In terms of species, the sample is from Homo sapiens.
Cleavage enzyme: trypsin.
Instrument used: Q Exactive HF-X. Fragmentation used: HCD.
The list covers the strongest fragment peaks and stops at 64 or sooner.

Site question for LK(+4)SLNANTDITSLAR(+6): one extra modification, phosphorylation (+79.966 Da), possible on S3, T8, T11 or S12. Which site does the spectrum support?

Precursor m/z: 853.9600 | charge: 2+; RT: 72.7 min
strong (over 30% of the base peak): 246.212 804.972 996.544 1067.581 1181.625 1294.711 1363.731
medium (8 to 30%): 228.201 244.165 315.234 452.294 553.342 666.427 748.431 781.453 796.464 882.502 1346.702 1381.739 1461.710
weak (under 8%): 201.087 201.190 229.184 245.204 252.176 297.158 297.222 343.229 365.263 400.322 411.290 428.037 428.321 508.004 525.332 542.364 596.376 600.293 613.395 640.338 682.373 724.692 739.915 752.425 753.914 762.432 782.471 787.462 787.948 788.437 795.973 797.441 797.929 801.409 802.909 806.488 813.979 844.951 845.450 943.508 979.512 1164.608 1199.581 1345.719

Compatible with y(9)+ at 996.544, y(10)+ at 1067.581 and y(11)+ at 1181.625: S3. Not compatible: T8. Fits S3, not T11: y(9)+ at 996.544, y(10)+ at 1067.581 and y(11)+ at 1181.625. The observation of y(9)+ at 996.544, y(10)+ at 1067.581 and y(11)+ at 1181.625 is consistent with S3 and inconsistent with S12. The position is S3, as in LK(+4)S(ph)LNANTDITSLAR(+6).

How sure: 0.99
Fragment ions:
y(2)+	252.18
y(3)+	365.26
y(4)+	452.29
y(5)+	553.34
y(6)+	666.43
y(7)+	781.45
y(8)+	882.50
y(9)+	996.54
y(10)+	1067.58
y(11)+	1181.63
y(12)+	1294.71
y(13)+	1461.71
b(2)+	246.21
b(5)+	640.34
y(9)-NH3+	979.51
y(11)-NH3+	1164.61
y(13)-H3PO4+	1363.73
y(13)-H3PO4++	682.37
y(14)-H3PO4++	748.43
b(2)-H2O+	228.20
b(2)-NH3+	229.18
b(3)-H3PO4+	315.23
b(4)-H3PO4+	428.32
b(5)-H3PO4+	542.36
b(6)-H3PO4+	613.40
parent-H3PO4++	804.97
parent-H2O++	844.95
parent-NH3++	845.45